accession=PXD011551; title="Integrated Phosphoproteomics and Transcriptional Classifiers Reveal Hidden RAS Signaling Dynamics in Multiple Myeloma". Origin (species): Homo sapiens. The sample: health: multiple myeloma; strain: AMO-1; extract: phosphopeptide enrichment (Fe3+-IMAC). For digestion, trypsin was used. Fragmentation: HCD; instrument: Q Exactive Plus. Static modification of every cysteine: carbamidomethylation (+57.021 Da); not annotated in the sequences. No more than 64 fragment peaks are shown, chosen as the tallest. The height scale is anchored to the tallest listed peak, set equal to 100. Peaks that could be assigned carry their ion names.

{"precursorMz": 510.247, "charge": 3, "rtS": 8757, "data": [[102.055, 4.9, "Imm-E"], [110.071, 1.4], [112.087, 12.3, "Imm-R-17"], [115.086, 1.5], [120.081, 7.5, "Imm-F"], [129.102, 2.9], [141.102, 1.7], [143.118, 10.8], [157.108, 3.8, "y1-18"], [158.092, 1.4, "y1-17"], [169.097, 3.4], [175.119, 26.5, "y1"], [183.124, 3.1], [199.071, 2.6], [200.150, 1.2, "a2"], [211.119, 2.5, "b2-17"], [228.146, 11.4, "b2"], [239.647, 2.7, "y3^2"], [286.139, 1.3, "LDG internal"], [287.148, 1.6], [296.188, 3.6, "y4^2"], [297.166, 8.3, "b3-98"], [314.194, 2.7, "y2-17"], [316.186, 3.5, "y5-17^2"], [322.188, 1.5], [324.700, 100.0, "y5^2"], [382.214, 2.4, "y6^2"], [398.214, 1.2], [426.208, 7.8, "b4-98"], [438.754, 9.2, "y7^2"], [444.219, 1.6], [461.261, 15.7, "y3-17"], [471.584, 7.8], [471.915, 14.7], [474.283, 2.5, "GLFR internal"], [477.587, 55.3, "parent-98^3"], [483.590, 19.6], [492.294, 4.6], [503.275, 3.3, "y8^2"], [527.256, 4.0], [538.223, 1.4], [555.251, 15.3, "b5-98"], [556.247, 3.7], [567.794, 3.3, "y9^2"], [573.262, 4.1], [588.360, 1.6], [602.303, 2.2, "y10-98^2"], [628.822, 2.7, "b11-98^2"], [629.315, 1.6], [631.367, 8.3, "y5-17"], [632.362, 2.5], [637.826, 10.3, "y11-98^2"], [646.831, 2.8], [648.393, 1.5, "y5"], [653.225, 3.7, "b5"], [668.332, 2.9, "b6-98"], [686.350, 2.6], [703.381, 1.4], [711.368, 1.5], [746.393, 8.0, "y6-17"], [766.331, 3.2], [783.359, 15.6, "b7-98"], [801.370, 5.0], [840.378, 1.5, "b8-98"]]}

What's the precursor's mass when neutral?
Evaluating 3 × (m/z − 1.00728) gives 1527.719 Da.

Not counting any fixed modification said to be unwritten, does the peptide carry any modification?
Yes, it carries phosphorylation on S3.

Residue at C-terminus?
The residue is arginine (R).

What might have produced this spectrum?
RAS(ph)EELDGLFRR [very high]